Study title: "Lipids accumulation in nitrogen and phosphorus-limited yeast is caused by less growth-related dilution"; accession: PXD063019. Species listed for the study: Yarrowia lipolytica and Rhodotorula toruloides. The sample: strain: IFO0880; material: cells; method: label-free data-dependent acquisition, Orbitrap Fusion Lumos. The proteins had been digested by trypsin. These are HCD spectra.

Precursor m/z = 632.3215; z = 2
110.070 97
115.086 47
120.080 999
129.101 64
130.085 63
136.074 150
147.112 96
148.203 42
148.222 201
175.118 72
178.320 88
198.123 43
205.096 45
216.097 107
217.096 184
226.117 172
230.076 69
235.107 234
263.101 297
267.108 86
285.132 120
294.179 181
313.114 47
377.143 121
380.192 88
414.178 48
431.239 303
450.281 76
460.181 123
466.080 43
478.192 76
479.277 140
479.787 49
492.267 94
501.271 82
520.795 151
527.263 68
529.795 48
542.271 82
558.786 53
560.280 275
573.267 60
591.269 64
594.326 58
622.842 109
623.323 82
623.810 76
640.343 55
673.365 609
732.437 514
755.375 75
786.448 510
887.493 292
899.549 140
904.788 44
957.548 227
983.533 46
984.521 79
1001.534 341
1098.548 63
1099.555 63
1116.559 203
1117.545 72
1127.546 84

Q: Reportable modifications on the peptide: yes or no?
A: No modifications to list.

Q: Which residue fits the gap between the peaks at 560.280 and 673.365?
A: Observed difference: 113.085. Matching residue: leucine or isoleucine (L/I). Residue mass: 113.084.

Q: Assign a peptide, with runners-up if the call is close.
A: FDNTLLEHFK
Assignment confidence: firm

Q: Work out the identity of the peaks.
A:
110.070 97 imm H
115.086 47 none
120.080 999 imm F
129.101 64 y1-H2O
130.085 63 y1-NH3
136.074 150 none
147.112 96 y1
148.203 42 none
148.222 201 none
175.118 72 none
178.320 88 none
198.123 43 none
205.096 45 none
216.097 107 internal NT
217.096 184 none
226.117 172 none
230.076 69 internal DN
235.107 234 a2
263.101 297 b2
267.108 86 internal EH
285.132 120 internal HF
294.179 181 y2
313.114 47 none
377.143 121 b3
380.192 88 internal LEH
414.178 48 internal EHF
431.239 303 y3
450.281 76 none
460.181 123 b4-H2O
466.080 43 none
478.192 76 b4
479.277 140 none
479.787 49 none
492.267 94 y8-H2O 2+
501.271 82 y8 2+
520.795 151 none
527.263 68 none
529.795 48 none
542.271 82 y4-H2O
558.786 53 y9 2+
560.280 275 y4
573.267 60 b5-H2O
591.269 64 b5
594.326 58 none
622.842 109 none
623.323 82 prec-H2O 2+
623.810 76 prec-NH3 2+
640.343 55 none
673.365 609 y5
732.437 514 none
755.375 75 none
786.448 510 y6
887.493 292 y7
899.549 140 none
904.788 44 none
957.548 227 none
983.533 46 y8-H2O
984.521 79 y8-NH3
1001.534 341 y8
1098.548 63 y9-H2O
1099.555 63 y9-H2O isotope
1116.559 203 y9
1117.545 72 none
1127.546 84 none